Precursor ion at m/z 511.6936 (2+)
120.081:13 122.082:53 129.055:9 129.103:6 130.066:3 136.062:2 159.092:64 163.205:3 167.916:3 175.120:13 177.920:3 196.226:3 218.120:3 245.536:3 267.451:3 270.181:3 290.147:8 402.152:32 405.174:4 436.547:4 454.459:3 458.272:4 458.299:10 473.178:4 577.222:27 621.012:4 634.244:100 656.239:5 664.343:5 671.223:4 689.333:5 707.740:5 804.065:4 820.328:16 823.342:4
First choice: DSWGGDDDR
Match probability: 0.99
Modifications: none
Calculated mass: 1021.3737 Da
Error: -1.0 ppm
Share of listed intensity explained: 61%
Backbone bonds with an ion: 6 of 8
Measured neutral mass: 1021.373 Da
Identified fragments:
mz,ion
159.09,immonium W
175.12,y1
290.15,y2
402.15,y7-NH3²⁺
405.17,y3
577.22,y5
634.24,y6
820.33,y7

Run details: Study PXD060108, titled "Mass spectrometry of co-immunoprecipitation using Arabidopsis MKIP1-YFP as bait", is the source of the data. The sample was sourced from Arabidopsis thaliana. Sample details: strain: Col-0; extract: anti-YFP co-immunoprecipitate. The peptides come from proteins digested with trypsin. Instrument for these spectra: Q Exactive. Peaks come from MaxQuant's processed lists, in which most multiply charged fragments are given as 1+.